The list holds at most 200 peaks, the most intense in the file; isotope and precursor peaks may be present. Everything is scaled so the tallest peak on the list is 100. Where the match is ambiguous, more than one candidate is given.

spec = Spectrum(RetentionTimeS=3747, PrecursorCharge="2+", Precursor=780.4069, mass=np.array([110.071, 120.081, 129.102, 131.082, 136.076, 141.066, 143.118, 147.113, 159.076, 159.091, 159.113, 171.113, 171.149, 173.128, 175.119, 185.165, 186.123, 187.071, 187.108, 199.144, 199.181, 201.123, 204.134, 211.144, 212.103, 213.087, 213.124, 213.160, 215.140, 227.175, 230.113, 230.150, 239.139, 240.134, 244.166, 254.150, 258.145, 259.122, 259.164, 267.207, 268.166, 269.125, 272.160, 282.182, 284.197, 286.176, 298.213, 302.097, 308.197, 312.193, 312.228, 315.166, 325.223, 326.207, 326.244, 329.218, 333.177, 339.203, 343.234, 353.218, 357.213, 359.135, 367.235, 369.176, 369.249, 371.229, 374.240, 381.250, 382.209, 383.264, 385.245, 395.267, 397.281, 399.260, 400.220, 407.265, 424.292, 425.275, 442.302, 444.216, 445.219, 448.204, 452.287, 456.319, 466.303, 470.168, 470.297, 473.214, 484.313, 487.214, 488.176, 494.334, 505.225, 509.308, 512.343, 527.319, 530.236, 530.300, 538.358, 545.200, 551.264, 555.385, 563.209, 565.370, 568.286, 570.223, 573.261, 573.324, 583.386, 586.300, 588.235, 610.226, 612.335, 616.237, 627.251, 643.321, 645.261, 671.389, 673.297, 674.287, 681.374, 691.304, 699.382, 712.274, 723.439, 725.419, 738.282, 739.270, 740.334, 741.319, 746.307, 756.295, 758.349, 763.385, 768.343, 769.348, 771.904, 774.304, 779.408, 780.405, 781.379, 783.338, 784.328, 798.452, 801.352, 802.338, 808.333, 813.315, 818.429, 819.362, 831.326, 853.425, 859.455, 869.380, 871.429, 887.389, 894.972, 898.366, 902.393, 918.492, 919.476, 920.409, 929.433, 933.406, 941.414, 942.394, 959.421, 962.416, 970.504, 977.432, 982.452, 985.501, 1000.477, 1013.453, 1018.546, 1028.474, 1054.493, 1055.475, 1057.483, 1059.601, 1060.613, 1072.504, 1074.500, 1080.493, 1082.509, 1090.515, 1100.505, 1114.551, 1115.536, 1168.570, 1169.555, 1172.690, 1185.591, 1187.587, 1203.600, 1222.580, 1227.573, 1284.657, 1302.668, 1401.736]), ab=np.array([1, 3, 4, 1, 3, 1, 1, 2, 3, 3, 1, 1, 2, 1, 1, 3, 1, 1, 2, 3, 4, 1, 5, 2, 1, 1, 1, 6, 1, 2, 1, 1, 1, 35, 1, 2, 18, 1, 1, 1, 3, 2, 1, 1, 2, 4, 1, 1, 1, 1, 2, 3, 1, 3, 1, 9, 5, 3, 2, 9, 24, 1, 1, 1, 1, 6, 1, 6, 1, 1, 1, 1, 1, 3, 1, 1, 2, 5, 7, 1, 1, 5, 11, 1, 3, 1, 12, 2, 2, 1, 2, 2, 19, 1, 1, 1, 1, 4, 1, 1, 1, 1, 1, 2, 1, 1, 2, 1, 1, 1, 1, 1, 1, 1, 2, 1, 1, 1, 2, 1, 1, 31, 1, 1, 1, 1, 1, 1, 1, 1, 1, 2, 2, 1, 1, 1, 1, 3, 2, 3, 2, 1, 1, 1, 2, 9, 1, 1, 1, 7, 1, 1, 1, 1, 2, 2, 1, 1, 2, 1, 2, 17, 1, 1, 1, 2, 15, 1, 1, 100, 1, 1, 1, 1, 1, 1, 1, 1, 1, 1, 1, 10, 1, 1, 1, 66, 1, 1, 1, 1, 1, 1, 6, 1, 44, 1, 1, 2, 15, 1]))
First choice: ASVVLIGTQWGDEGK
Reliability: high, 99%
Modified residues: none
Matched intensity: 79%
Measured neutral mass: 1558.799 Da
Annotated peaks: y(1) at 147.113, y(2) at 204.134, y(3) at 333.177, y(4) at 448.204, y(5) at 505.225, y(6) at 691.304, y(7) at 819.362, y(8) at 920.409, y(9) at 977.432, y(10) at 1090.515, y(11) at 1203.600, y(12) at 1302.668, y(13) at 1401.736, b(2) at 159.076, b(3) at 258.145, b(4) at 357.213, b(5) at 470.297, b(6) at 583.386, y(1)-H2O at 129.102, y(2)-H2O at 186.123, y(2)-NH3 at 187.108, y(3)-H2O at 315.166, y(5)-H2O at 487.214, y(6)-H2O at 673.297, y(7)-H2O at 801.352, y(7)-NH3 at 802.338, y(8)-H2O at 902.393, y(9)-H2O at 959.421, y(10)-H2O at 1072.504, y(11)-H2O at 1185.591, y(12)-H2O at 1284.657, y(12)-NH3(2+) at 643.321, b(2)-H2O at 141.066, b(3)-H2O at 240.134, b(4)-H2O at 339.203, b(5)-H2O at 452.287, b(6)-H2O at 565.370, b(8)-H2O at 723.439, a(2) at 131.082, a(3) at 230.150, a(4) at 329.218, a(5) at 442.302, a(6) at 555.385, precursor(2+) at 780.405, int IG-CO at 143.118, int IG at 171.113, int VV-CO at 171.149, int VL-CO at 185.165, int EG at 187.071, int VV at 199.144, int LI-CO at 199.181, int TQ-H2O at 212.103, int VL at 213.160, int LI at 227.175, int TQ at 230.113, int IGT-H2O at 254.150, int SVV-H2O at 268.166, int IGT at 272.160, int LIG at 284.197, int SVV at 286.176, int GDE at 302.097, int VVL at 312.228, int VLI at 326.244, int WGD at 359.135, int VLIG at 383.264, int LIGT at 385.245, int SVVL at 399.260, int IGTQ at 400.220, int GTQW at 473.214, int WGDE at 488.176, imm W at 159.091

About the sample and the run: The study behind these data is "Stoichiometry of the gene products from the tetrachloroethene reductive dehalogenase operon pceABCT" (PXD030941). Proteolysis: trypsin. Spectra were acquired on Orbitrap Exploris 480.